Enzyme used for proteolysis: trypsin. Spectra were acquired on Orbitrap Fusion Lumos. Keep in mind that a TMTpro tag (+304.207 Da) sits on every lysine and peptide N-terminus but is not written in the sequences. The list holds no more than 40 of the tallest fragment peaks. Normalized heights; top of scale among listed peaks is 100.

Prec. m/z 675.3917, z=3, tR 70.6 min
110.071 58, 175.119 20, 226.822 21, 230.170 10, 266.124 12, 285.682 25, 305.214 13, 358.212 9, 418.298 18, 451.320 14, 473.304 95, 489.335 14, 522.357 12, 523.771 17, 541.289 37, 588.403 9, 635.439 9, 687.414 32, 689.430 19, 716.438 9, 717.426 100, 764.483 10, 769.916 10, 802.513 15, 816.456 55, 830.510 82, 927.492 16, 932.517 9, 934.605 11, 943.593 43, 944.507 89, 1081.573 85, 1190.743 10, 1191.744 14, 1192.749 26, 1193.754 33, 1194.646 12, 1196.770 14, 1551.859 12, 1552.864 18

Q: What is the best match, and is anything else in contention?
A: PAPFLIHQESNVIVR 0.99

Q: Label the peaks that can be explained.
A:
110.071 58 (imm H), 175.119 20 (y1), 226.822 21 (?), 230.170 10 (?), 266.124 12 (int HQ), 285.682 25 (?), 305.214 13 (tag ion), 358.212 9 (int PFL), 418.298 18 (?), 451.320 14 (?), 473.304 95 (b2), 489.335 14 (?), 522.357 12 (?), 523.771 17 (?), 541.289 37 (y9^2), 588.403 9 (?), 635.439 9 (?), 687.414 32 (y6), 689.430 19 (a4), 716.438 9 (?), 717.426 100 (b4), 764.483 10 (?), 769.916 10 (b11^2), 802.513 15 (a5), 816.456 55 (y7), 830.510 82 (b5), 927.492 16 (y8-17), 932.517 9 (?), 934.605 11 (?), 943.593 43 (b6), 944.507 89 (y8), 1081.573 85 (y9), 1190.743 10 (?), 1191.744 14 (?), 1192.749 26 (?), 1193.754 33 (?), 1194.646 12 (y10), 1196.770 14 (?), 1551.859 12 (y13), 1552.864 18 (y13 M+1)

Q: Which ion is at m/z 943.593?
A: The peak at m/z 943.593 comes from b6, that is, the first 6 residues (PAPFLI), charge 1+.

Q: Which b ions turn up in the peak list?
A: b2, b4, b5, b6 and b11.